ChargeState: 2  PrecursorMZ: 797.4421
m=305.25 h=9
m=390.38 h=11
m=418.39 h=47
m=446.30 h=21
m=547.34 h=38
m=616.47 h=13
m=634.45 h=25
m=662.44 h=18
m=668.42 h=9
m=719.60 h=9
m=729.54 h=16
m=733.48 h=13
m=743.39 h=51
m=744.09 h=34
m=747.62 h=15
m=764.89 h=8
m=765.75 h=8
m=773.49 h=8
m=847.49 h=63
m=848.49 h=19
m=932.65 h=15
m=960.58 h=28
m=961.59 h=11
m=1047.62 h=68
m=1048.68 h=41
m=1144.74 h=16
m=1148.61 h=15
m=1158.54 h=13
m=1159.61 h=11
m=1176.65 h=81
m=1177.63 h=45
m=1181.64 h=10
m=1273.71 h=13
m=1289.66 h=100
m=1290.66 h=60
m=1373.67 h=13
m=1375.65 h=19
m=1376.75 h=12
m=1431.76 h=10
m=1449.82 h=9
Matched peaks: 446.30 -> y4; 662.44 -> y6; 847.49 -> y8; 960.58 -> y9; 1047.62 -> y10; 1176.65 -> y11; 418.39 -> b1; 547.34 -> b2; 634.45 -> b3; 747.62 -> b4; 932.65 -> b6; 1148.61 -> b8; 773.49 -> y7-NH3; 616.47 -> b3-H2O; 729.54 -> b4-H2O; 390.38 -> a1; 719.60 -> a4; 848.49 -> y8 isotope; 961.59 -> y9 isotope; 1048.68 -> y10 isotope; 1177.63 -> y11 isotope
Leading candidate: [+304.2054]-LESLGQSELASR (99%)
Molecular formula: C60[13C]7H116N19[15N]O24; Calculated mass: 1592.8677 Da; Precursor mass error: +1.2 ppm; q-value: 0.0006; Protein match: Maspardin (Spg21, Q5XIC4); Protein positions: 188-199; Neutral mass: 1592.870 Da

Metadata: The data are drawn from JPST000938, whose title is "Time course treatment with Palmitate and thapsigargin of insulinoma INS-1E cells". Sampled organism(s): Rattus rattus. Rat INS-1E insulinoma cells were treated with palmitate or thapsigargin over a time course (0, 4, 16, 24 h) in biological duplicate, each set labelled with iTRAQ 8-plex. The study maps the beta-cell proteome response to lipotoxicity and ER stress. Sample conditions: material: INS-1E insulinoma cells; strain: INS-1E. The protease used was trypsin. Mass spectrometer LTQ Orbitrap Velos, fragmentation CID. The fragment scans are low resolution (about ±0.5 m/z).